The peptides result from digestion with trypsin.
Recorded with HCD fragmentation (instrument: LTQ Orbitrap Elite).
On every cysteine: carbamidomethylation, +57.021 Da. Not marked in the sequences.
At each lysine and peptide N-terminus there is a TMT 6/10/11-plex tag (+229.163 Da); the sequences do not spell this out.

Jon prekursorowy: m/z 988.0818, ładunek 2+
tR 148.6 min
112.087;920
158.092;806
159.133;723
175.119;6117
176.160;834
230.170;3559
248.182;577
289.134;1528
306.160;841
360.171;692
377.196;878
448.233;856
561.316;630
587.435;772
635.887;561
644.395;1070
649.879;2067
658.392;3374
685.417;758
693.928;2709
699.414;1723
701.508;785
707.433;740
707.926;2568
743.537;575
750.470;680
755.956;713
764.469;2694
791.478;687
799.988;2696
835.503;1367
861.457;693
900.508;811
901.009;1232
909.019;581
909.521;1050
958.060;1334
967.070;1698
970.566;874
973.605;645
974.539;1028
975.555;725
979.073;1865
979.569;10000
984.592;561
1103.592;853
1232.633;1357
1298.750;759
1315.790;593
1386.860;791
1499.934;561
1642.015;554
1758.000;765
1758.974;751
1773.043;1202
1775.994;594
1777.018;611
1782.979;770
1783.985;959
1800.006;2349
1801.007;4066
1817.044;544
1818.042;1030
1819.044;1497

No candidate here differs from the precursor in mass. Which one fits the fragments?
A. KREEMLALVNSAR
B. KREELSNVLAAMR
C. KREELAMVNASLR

The peptide is KREELSNVLAAMR (B).

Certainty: very high
Fragment ions:
ion	m/z
y1	175.12
y2	306.16
y3	377.20
y4	448.23
y5	561.32
y8	861.46
y9	974.54
y10	1103.59
y11	1232.63
b1	587.44
b2	743.54
b7	1315.79
b7^2	658.39
b8^2	707.93
b9^2	764.47
b10^2	799.99
b11^2	835.50
b12^2	901.01
y1-NH3	158.09
y2-NH3	289.13
y3-NH3	360.17
b4-NH3	984.59
b7-NH3	1298.75
b7-NH3^2	649.88
b8-NH3^2	699.41
b9-NH3^2	755.96
b10-NH3^2	791.48
b12-NH3	1783.99
precursor-H2O^2	979.07
precursor-NH3^2	979.57
Imm-R-NH3	112.09
intact tag	230.17